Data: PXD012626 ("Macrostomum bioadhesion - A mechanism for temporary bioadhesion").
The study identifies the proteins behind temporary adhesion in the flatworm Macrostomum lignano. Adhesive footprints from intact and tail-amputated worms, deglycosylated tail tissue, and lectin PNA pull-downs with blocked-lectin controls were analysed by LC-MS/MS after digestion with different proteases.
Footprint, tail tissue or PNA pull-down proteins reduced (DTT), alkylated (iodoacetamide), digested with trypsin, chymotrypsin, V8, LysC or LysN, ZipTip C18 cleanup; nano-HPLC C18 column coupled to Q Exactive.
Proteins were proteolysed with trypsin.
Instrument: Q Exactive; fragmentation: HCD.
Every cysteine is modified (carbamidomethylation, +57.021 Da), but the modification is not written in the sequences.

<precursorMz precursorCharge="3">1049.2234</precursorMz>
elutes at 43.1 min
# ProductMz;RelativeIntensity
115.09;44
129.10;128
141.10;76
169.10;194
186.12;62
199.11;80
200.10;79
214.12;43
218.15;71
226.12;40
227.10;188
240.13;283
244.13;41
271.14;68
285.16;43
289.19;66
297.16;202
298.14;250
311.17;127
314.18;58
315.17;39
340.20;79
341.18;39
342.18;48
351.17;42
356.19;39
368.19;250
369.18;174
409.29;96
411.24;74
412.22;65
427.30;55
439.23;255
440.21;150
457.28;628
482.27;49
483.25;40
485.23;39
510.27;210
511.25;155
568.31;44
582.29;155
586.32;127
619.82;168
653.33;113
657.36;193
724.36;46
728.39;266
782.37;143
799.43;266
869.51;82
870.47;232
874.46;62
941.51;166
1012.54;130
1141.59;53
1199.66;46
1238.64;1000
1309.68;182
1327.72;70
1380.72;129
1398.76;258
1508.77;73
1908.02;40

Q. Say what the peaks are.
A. 218.15 y2, 289.19 y3, 457.28 y5, 586.32 y6, 657.36 y7, 728.39 y8, 799.43 y9, 870.47 y10, 941.51 y11, 1012.54 y12, 1141.59 y13, 1238.64 y14, 619.82 y14++, 1309.68 y15, 1380.72 y16, 1508.77 y18, 874.46 y21++, 869.51 b8, 1199.66 b12, 1327.72 b14, 1398.76 b15, 1908.02 b22, 129.10 y1-H2O, 568.31 y6-H2O, 141.10 int(AP-CO), 169.10 int(AP), 186.12 int(NV-CO), 199.11 int(PE-CO), 200.10 int(GAA), 214.12 int(NV), 227.10 int(PE), 240.13 int(AAP), 244.13 int(KD), 271.14 int(NVG), 285.16 int(AAAA), 297.16 int(GAAP), 298.14 int(APE), 311.17 int(AAPA), 315.17 int(LSN), 368.19 int(PAAGA), 369.18 int(AAPE), 439.23 int(PAAGAA), 440.21 int(PEAAA), 511.25 int(PEAAAA)

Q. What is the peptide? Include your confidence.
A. VKDLLSNVGSSVGAAPAAGAAAPEAAAAAAEPAAAK
P(correct): 99%

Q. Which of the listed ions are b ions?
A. b8, b12, b14, b15 and b22.

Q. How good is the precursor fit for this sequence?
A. m/z (calc) = 1049.2211; error = +2.2 ppm.